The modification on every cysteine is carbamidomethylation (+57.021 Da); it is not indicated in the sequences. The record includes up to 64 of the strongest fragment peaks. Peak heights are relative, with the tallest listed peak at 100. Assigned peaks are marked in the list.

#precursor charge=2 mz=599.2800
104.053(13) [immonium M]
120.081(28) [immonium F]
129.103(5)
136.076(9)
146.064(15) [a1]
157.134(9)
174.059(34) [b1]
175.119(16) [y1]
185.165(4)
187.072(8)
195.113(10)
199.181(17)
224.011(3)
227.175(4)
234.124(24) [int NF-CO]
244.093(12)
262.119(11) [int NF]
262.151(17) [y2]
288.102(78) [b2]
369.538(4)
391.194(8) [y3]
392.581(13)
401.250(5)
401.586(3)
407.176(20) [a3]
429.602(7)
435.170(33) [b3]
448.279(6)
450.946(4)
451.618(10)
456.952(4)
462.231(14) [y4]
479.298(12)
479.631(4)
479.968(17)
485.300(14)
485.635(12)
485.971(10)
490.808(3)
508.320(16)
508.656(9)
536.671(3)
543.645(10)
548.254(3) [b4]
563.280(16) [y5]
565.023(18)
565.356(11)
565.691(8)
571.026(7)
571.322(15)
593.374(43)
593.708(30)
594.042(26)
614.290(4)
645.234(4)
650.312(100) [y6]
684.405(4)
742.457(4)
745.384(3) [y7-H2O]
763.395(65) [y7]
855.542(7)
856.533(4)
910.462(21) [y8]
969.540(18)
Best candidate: [Acetyl]-MNFLSTAESR
ID confidence: 99%
Formula: C50H80N14O18S
Calculated monoisotopic mass: 1196.5496 Da
Error: -3.4 ppm
Bond coverage: 9 of 9
Organism: Homo sapiens
Observed mass: 1196.545 Da
Order taken from the database: none

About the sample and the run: The biological material was derived from Homo sapiens. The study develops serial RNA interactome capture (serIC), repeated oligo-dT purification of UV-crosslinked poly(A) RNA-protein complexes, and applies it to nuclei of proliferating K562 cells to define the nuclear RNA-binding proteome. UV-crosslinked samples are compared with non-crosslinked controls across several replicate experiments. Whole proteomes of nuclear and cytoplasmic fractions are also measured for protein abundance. Experimental condition: strain: K562; material: cytoplasmic fraction; extract: total protein; method: nanoLC-MS/MS Q Exactive Plus, data-dependent. Enzyme: trypsin. MS/MS fragmentation: HCD.